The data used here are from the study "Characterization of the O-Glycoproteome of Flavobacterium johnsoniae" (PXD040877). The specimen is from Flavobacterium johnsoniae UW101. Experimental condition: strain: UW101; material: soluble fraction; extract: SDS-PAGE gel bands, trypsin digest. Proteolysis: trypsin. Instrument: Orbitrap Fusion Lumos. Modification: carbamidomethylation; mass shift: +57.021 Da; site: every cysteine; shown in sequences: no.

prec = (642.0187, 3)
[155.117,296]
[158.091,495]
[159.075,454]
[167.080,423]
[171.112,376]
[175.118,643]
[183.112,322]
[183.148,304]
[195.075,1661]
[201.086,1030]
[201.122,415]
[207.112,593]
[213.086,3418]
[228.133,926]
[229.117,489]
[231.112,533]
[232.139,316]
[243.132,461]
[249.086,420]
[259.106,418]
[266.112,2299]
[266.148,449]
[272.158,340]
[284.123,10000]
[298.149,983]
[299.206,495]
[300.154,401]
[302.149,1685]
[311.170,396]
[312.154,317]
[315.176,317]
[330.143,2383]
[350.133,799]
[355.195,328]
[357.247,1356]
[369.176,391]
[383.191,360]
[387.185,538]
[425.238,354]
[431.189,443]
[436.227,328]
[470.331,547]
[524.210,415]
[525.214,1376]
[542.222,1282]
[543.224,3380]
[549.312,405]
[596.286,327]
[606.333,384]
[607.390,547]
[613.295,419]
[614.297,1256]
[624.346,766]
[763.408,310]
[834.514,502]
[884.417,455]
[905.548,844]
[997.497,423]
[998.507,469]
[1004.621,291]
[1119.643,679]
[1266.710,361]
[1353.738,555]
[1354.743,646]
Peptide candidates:
1) TGIDAISFDVANIHLPIK | probable, 90%
Molecular formula: C88H142N22O26 | Mass error: -6.4 ppm | Source protein: Hydroxymethylglutaryl-CoA synthase (Fjoh_0678, A5FM54) | Species: Flavobacterium johnsoniae | Precursor neutral mass: 1923.034 Da | Residues whose order the peaks leave open: T1-G2, A5-I6, N12-I13, P16-K18
What each peak is:
[155.117,296] = ?
[158.091,495] = ?
[159.075,454] = b2
[167.080,423] = ?
[171.112,376] = ?
[175.118,643] = ?
[183.112,322] = ?
[183.148,304] = ?
[195.075,1661] = ?
[201.086,1030] = ?
[201.122,415] = ?
[207.112,593] = ?
[213.086,3418] = ?
[228.133,926] = ?
[229.117,489] = ?
[231.112,533] = ?
[232.139,316] = ?
[243.132,461] = ?
[249.086,420] = ?
[259.106,418] = ?
[266.112,2299] = ?
[266.148,449] = ?
[272.158,340] = b3
[284.123,10000] = ?
[298.149,983] = ?
[299.206,495] = ?
[300.154,401] = ?
[302.149,1685] = ?
[311.170,396] = ?
[312.154,317] = ?
[315.176,317] = ?
[330.143,2383] = ?
[350.133,799] = ?
[355.195,328] = ?
[357.247,1356] = y3
[369.176,391] = b4-H2O
[383.191,360] = ?
[387.185,538] = b4
[425.238,354] = ?
[431.189,443] = ?
[436.227,328] = ?
[470.331,547] = y4
[524.210,415] = ?
[525.214,1376] = ?
[542.222,1282] = ?
[543.224,3380] = ?
[549.312,405] = ?
[596.286,327] = ?
[606.333,384] = ?
[607.390,547] = y5
[613.295,419] = ?
[614.297,1256] = ?
[624.346,766] = ?
[763.408,310] = ?
[834.514,502] = y7
[884.417,455] = ?
[905.548,844] = y8
[997.497,423] = ?
[998.507,469] = ?
[1004.621,291] = y9
[1119.643,679] = y10
[1266.710,361] = y11
[1353.738,555] = y12
[1354.743,646] = y12 13C